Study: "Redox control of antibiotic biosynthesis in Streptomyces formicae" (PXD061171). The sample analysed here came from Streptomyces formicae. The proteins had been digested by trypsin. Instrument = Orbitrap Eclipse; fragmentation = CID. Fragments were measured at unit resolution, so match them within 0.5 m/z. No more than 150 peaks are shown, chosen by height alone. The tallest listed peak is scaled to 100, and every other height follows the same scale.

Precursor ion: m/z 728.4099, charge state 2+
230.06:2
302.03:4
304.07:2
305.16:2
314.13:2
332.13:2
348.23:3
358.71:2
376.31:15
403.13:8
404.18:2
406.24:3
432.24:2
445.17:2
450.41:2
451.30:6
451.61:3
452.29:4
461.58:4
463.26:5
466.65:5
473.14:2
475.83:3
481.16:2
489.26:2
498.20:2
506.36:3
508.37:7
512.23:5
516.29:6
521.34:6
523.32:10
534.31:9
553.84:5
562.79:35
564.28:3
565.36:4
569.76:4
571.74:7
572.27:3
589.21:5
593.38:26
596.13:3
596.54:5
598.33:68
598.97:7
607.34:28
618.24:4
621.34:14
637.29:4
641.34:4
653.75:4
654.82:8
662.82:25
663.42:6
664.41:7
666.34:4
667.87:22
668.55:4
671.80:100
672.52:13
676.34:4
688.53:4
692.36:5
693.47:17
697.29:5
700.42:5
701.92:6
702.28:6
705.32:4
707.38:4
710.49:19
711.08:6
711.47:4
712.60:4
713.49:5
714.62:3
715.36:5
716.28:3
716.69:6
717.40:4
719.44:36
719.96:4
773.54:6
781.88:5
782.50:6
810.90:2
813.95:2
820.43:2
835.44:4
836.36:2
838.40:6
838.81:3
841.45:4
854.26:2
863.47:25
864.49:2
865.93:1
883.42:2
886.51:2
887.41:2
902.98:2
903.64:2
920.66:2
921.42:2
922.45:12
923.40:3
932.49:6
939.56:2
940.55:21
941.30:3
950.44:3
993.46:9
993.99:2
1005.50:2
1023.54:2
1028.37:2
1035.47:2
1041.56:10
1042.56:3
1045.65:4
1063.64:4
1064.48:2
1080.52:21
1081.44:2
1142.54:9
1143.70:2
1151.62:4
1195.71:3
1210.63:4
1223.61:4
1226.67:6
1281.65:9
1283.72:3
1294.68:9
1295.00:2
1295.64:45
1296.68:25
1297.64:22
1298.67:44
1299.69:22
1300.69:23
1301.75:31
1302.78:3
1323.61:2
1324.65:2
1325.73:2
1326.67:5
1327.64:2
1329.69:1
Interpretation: (+304.21)-ASASIESLFAR
Probability correct: 99%
Other candidates: none found
Chemical formula: C58[13C]7H107N15[15N]2O20
Mass error: -0.1 ppm
Share of listed intensity explained: 19%
From protein: Polysaccharide chain length determinant N-terminal domain-containing protein (KY5_0163c, A0A291Q0G5)
Protein positions: 190-200
Order not shown by the fragments: I5-E6
What each peak is:
| m/z | ion |
|---|---|
| 348.23 | a1 |
| 376.31 | b1 |
| 463.26 | b2 |
| 489.26 | y4-NH3 |
| 516.29 | b3-H2O |
| 534.31 | b3 |
| 593.38 | y5 |
| 621.34 | b4 |
| 705.32 | y6-NH3 |
| 719.44 | precursor-H2O²⁺ |
| 863.47 | b6 |
| 864.49 | b6 M+1 |
| 922.45 | y8 |
| 923.40 | y8 M+1 |
| 932.49 | b7-H2O |
| 950.44 | b7 |
| 993.46 | y9 |
| 1045.65 | b8-H2O |
| 1063.64 | b8 |
| 1064.48 | b8 M+1 |
| 1080.52 | y10 |
| 1081.44 | y10 M+1 |
| 1210.63 | b9 |
| 1281.65 | b10 |